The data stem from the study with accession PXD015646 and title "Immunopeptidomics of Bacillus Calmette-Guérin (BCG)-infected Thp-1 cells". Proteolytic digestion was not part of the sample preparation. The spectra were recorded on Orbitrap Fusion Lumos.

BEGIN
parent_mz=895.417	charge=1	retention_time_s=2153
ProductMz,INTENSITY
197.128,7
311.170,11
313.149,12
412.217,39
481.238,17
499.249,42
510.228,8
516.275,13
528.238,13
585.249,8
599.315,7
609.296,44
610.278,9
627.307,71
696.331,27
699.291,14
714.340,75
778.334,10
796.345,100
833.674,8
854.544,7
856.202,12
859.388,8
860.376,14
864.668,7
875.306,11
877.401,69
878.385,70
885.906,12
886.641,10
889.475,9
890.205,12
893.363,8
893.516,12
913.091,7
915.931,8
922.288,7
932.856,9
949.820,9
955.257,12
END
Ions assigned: 585.249: y5, 699.291: y6 +N, 796.345: y7 +P, 197.128: b2 +VP, 311.170: b3 +N, 412.217: b4 +T, 499.249: b5 +S, 627.307: b6 +Q, 714.340: b7 +S, 778.334: y7-H2O, 481.238: b5-H2O, 609.296: b6-H2O, 610.278: b6-NH3, 696.331: b7-H2O, 599.315: a6, 877.401: p-H2O, 878.385: p-NH3, 313.149: internal PNT, 528.238: internal PNTSQ
Possible sequences:
#1 VPNTSQSY | 99%
Elemental formula: C38H58N10O15
Theoretical neutral mass: 894.4083 Da
Explained intensity: 76%
Bonds covered: 7 of 7
Observed mass: 894.410 Da
Order not fixed by the main ion series: none